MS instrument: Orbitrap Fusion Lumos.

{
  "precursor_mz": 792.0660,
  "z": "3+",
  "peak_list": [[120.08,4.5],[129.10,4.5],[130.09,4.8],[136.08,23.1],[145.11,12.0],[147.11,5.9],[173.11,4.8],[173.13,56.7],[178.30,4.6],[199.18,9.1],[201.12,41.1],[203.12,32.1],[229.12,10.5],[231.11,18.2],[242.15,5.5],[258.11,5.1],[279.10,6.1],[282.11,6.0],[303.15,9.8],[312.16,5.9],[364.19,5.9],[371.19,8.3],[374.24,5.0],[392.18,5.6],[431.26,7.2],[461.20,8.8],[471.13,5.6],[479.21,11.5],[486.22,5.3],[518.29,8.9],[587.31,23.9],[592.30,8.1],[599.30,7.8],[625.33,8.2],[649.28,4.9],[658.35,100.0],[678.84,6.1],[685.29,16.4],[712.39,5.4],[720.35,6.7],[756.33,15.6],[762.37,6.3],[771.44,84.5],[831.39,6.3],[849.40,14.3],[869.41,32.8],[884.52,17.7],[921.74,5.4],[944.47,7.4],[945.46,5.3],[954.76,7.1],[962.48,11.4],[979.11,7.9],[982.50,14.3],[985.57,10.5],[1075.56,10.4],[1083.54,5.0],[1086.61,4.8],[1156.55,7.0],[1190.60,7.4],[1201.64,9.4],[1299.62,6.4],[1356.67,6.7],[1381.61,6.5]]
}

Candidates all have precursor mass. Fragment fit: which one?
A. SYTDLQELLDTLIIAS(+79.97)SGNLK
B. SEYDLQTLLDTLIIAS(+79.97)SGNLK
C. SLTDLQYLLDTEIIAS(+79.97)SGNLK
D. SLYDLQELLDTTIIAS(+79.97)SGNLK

Choice D, SLYDLQELLDTTIIAS(+79.97)SGNLK.

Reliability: good
Other possibilities: SLYDLQELLDTTIIASS(+79.97)GNLK, speculative
Peak annotations (top candidate): 658.35: y7-H3PO4, 771.44: y8-H3PO4, 173.13: a2, 201.12: b2, 869.41: y8, 587.31: y6-H3PO4, 136.08: immonium Y, 884.52: y9-H3PO4, 685.29: y6, 756.33: y7, 849.40: b7, 982.50: y9, 479.21: b4, 962.48: b8, 985.57: y10-H3PO4, 229.12: internal DL, 1075.56: b9, 1201.64: y12-H3PO4, 518.29: y5, 461.20: b4-H2O, 371.19: internal LQE, 592.30: b5, 944.47: b8-H2O, 1190.60: b10, 431.26: y4, 720.35: b6, 1299.62: y12, 831.39: b7-H2O, 279.10: internal YD, 364.19: b3, 147.11: y1, 392.18: internal LYD, 242.15: internal LQ, 486.22: internal DLQE, 945.46: b8-NH3, 258.11: internal QE, 1083.54: y10, 374.24: y3, 130.09: y1-NH3, 1086.61: y11-H3PO4, 129.10: y1-H2O